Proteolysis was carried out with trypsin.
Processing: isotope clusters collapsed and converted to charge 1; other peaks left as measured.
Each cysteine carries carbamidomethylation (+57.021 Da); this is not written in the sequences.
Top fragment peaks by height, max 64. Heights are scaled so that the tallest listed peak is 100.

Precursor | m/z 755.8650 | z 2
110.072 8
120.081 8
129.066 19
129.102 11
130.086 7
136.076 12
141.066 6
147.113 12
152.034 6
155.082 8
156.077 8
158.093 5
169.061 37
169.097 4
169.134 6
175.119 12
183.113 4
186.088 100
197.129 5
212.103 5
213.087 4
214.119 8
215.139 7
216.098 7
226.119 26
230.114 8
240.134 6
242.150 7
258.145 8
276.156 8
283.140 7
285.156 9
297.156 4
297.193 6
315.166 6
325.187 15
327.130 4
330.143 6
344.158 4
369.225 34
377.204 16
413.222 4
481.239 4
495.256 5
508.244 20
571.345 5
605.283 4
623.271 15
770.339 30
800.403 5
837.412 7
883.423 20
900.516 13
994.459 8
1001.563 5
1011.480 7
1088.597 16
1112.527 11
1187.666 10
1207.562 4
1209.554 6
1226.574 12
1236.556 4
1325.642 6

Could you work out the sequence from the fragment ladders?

The neutral mass of the precursor (m/z 755.8650, 2+) is 1509.715 Da.

Reading from the C-terminal end, the y series starts at water plus a proton (19.018):
y1 147.113: +128.095 = K
y2 276.156: +129.043 = E
y3 377.204: +101.048 = T
y4 508.244: +131.040 = M
y5 623.271: +115.027 = D
y6 770.339: +147.068 = F
y7 883.423: +113.084 = L/I
y8 1011.480: +128.057 = Q
y9 1112.527: +101.047 = T
y10 1226.574: +114.047 = N
y11 1325.642: +99.068 = V
Last y ion to whole peptide (MH+): 185.08 = a gap that could be A + N, or G + Q

Stepping through the b ions from the N-terminus, beginning from a proton (1.007):
b2 186.088: +185.081 = a gap that could be A + N, or G + Q
b3 285.156: +99.068 = V

That gives {185.081}VNTQLFDMTEK; these steps do not settle the rest. L stands for leucine or isoleucine, which have the same mass.

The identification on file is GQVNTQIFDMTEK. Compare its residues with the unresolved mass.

The gap of 185.081 is GQ, calculated 185.080.
The peptide's calculated mass is 1509.713 Da.

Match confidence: confident
Labelled peaks: 120.081: imm(F); 129.102: y1-H2O; 130.086: y1-NH3; 147.113: y1; 158.093: a2; 169.061: b2-NH3; 186.088: b2; 212.103: int(TQ-H2O); 214.119: int(VN); 216.098: int(NT); 230.114: int(TQ); 242.150: int(QI); 258.145: y2-H2O; 276.156: y2; 285.156: b3; 297.156: int(VNT-H2O); 315.166: int(VNT); 344.158: int(NTQ); 377.204: y3; 508.244: y4; 605.283: y10-NH3 2+; 623.271: y5; 770.339: y6; 883.423: y7; 994.459: y8-NH3; 1011.480: y8; 1112.527: y9; 1209.554: y10-NH3; 1226.574: y10; 1325.642: y11